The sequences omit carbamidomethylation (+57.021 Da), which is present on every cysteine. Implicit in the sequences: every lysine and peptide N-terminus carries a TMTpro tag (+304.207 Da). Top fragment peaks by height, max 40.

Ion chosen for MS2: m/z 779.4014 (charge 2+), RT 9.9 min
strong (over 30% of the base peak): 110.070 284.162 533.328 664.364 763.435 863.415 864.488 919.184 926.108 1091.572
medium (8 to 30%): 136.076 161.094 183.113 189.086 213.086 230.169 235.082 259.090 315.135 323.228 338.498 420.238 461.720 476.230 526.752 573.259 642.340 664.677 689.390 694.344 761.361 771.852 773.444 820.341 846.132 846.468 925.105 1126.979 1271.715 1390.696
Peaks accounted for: 420.238 b1 +D, 533.328 b2 +L, 664.364 b3 +M, 763.435 b4 +V, 864.488 b5 +T, 846.468 b5-H2O, 1091.572 b8-H2O
Likeliest peptide: DLMVTASSETSI
Confidence in the match: 65%
Neutral mass: 1556.788 Da

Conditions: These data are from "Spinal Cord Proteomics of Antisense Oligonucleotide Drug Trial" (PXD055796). In terms of species, the sample is from Homo sapiens. Sample conditions: run type: fraction series; material: spinal cord tissue; extract: high-pH reversed-phase peptide fraction; fraction: 57. Protease used: trypsin. Instrument used: Orbitrap Astral. Fragmentation used: HCD.